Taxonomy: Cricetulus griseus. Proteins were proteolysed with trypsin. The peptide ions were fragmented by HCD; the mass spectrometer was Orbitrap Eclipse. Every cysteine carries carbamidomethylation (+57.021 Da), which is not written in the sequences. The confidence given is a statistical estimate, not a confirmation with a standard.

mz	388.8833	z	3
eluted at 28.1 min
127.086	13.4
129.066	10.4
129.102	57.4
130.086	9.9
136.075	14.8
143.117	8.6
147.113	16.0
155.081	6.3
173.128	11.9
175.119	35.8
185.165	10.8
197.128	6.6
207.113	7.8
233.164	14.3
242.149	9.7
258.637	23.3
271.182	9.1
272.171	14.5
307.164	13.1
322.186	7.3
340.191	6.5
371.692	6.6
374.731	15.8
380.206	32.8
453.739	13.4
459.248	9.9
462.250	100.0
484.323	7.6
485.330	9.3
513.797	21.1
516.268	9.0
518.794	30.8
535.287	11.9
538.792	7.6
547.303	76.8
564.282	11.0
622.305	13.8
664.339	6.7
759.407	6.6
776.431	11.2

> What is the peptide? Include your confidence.
AGLFPNHRPR
Posterior probability: 99%

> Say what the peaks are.
175.12 y1; 272.17 y2; 340.19 y5++; 776.43 y6; 462.25 y7++; 518.79 y8++; 547.30 y9++; 129.07 b2; 242.15 b3; 759.41 y6-NH3; 380.21 y6-NH3++; 453.74 y7-NH3++; 538.79 y9-NH3++

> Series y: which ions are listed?
y1, y2, y5, y6, y7, y8 and y9.

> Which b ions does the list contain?
b2 and b3.

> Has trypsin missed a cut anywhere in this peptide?
No.

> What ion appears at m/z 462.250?
m/z 462.250 is labelled y7++, which refers to the last 7 residues (FPNHRPR), charge 2+.